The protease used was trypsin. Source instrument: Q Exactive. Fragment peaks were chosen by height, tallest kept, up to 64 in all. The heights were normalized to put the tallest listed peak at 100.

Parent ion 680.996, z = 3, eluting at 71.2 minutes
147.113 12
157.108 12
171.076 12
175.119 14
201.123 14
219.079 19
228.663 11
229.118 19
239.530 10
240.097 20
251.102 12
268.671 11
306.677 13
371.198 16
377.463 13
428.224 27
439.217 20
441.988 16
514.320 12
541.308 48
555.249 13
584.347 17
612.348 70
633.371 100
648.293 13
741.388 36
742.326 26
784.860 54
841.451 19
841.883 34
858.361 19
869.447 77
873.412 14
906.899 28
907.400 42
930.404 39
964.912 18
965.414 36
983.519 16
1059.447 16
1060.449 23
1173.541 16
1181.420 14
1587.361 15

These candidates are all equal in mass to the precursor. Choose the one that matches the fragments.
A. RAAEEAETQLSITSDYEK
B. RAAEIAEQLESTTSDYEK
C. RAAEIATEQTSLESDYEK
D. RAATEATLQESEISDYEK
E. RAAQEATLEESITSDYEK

RAAEIAEQLESTTSDYEK, labeled B. Matching the b and y ions to the spectrum gives 4 for A, 12 for B, 6 for C, 2 for D and 4 for E.

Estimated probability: 0.99
Peak annotations: y1+ (147.113), b6++ (306.677), b7++ (371.198), b4+ (428.224), y3+ (439.217), b5+ (541.308), a6+ (584.347), b6+ (612.348), b7+ (741.388), y6+ (742.326), a8+ (841.451), b8+ (869.447), y8+ (930.404), y9+ (1059.447)